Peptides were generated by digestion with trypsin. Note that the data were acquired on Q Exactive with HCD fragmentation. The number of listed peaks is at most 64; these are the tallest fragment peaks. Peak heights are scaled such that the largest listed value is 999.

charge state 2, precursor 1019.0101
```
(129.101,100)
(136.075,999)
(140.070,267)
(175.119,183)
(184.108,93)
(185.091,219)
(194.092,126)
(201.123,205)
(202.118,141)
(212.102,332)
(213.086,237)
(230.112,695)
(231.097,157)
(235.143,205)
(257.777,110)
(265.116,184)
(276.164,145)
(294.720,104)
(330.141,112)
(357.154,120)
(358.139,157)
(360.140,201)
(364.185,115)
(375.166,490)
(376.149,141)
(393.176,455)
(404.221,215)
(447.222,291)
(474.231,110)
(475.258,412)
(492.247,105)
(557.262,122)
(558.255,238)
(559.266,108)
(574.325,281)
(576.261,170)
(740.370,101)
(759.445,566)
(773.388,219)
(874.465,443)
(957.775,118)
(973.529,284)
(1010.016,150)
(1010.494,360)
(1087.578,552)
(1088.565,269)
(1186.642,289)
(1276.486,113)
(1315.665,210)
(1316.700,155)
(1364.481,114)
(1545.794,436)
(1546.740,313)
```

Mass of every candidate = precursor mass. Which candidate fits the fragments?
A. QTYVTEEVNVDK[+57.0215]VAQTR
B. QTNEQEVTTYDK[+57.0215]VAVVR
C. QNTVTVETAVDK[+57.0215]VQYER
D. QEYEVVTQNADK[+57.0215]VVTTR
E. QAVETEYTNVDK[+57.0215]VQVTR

QTYVTEEVNVDK[+57.0215]VAQTR, option A. The number of matched b and y ions is 15 for A, 2 for B, 1 for C, 2 for D and 2 for E.

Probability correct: 0.90
Annotation: 175.119 [y1+], 276.164 [y2+], 404.221 [y3+], 475.258 [y4+], 574.325 [y5+], 759.445 [y6+], 874.465 [y7+], 973.529 [y8+], 1087.578 [y9+], 1186.642 [y10+], 1315.665 [y11+], 1545.794 [y13+], 773.388 [y13++], 230.112 [b2+], 393.176 [b3+], 492.247 [b4+], 212.102 [b2-H2O+], 213.086 [b2-NH3+], 375.166 [b3-H2O+], 376.149 [b3-NH3+], 474.231 [b4-H2O+], 576.261 [b5-NH3+], 202.118 [a2+], 1010.016 [parent-H2O++], 1010.494 [parent-NH3++], 201.123 [internal VT], 231.097 [internal TE], 265.116 [internal TY], 360.140 [internal TEE], 364.185 [internal TYV], 136.075 [Y immonium]